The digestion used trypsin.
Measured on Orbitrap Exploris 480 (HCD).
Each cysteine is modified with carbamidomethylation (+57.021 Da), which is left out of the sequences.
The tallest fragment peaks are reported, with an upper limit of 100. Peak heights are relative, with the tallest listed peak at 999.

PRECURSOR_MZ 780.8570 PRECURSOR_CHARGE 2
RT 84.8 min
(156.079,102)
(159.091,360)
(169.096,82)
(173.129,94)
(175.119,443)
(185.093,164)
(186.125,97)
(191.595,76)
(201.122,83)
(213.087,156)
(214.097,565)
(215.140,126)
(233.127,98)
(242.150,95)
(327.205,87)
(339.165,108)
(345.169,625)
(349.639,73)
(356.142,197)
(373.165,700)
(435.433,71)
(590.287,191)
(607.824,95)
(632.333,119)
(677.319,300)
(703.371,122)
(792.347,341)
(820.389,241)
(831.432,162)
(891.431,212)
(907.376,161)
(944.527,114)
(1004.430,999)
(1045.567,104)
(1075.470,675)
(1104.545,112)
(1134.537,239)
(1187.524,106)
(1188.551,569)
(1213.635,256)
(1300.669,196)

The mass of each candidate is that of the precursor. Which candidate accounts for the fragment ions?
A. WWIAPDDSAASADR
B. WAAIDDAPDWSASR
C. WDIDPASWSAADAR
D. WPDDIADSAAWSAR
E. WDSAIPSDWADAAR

A, peptide WWIAPDDSAASADR. The b and y ion matches total 10 for A, 2 for B, 2 for C, 1 for D and 1 for E.

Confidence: high
Ion assignments: y1 175.119, y6 590.287, y7 677.319, y7++ 339.165, y8 792.347, y9 907.376, y10 1004.430, y11 1075.470, y12 1188.551, b2 373.165, a2 345.169, internal AP 169.096, internal PD-CO 185.093, internal PD 213.087, imm. W 159.091